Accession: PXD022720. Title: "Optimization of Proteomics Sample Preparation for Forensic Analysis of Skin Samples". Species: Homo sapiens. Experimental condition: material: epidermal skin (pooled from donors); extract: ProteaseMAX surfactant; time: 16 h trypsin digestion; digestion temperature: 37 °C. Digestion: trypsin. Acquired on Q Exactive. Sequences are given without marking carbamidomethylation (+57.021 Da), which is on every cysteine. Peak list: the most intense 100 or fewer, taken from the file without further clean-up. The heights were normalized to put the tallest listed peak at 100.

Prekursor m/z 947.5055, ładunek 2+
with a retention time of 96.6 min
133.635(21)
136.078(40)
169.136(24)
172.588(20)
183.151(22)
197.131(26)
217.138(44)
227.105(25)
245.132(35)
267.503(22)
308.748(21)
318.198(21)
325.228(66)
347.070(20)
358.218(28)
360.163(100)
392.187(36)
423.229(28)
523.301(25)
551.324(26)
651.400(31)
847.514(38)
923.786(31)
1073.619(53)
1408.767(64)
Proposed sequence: IMDLYGQPEPVKPFLF, very likely, 90%
Modifications: none
Chemical formula: C92H136N18O23S
Precursor mass error: +11.5 ppm
Organism: Homo sapiens
Measured neutral mass: 1892.996 Da
Specificity: one end was not made by the enzyme
Peak identities: imm(Y) = 136.078; a2 = 217.138; b2 = 245.132; PVK internal = 325.228; PFL internal = 358.218; b3 = 360.163; DLY internal = 392.187; PEPV internal = 423.229; y4 = 523.301; PEPVK internal = 551.324; y5 = 651.400; y7 = 847.514; y9 = 1073.619